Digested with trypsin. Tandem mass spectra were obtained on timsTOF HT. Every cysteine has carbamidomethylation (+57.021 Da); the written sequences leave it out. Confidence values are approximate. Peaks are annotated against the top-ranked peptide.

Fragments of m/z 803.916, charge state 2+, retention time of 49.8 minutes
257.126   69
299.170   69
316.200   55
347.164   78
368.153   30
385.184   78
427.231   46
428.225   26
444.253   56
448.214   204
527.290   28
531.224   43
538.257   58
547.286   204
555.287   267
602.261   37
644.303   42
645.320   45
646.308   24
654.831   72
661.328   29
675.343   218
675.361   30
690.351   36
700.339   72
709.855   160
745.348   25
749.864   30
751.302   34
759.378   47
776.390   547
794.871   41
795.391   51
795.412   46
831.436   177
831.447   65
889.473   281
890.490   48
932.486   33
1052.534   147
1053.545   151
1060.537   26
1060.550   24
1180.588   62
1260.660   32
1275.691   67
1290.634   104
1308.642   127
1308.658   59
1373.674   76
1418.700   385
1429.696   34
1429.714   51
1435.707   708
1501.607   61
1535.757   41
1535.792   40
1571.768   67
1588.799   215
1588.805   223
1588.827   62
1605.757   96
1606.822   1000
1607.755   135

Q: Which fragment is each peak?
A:
- 347.16: y3 +GDR
- 448.21: y4 +T
- 547.29: y5 +V
- 675.34: y6 +Q
- 776.39: y7 +T
- 889.47: y8 +I
- 1052.53: y9 +Y
- 1180.59: y10 +Q
- 1308.66: y11 +Q
- 654.83: y11^2
- 1535.79: y13 +VQ
- 299.17: b3 +AVQ
- 427.23: b4 +Q
- 555.29: b5 +Q
- 831.44: b7 +YI
- 932.49: b8 +T
- 1060.54: b9 +Q
- 1260.66: b11 +VT
- 1290.63: y11-H2O
- 646.31: y11-NH3^2
- 1418.70: y12-H2O
- 709.86: y12-H2O^2
- 759.38: y13-H2O^2
- 538.26: b5-NH3
- 700.34: b6-H2O
- 527.29: a5
- 795.39: prec-NH3^2
- 1606.82: prec
- 257.13: internal QQ
- 385.18: internal QQQ
- 1053.55: y9+i

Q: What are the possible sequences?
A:
- AVQQQYITQVTGDR, very high, 99%

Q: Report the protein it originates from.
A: Uncharacterized protein (A0A6M4B9K2, Pseudomonas phage), residues 408 to 421.

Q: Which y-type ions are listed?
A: y3, y4, y5, y6, y7, y8, y9, y10, y11 and y13.

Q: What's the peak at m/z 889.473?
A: The identity of the m/z 889.473 peak is y8: the last 8 residues (ITQVTGDR), charge 1+.

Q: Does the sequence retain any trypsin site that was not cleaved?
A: None were missed.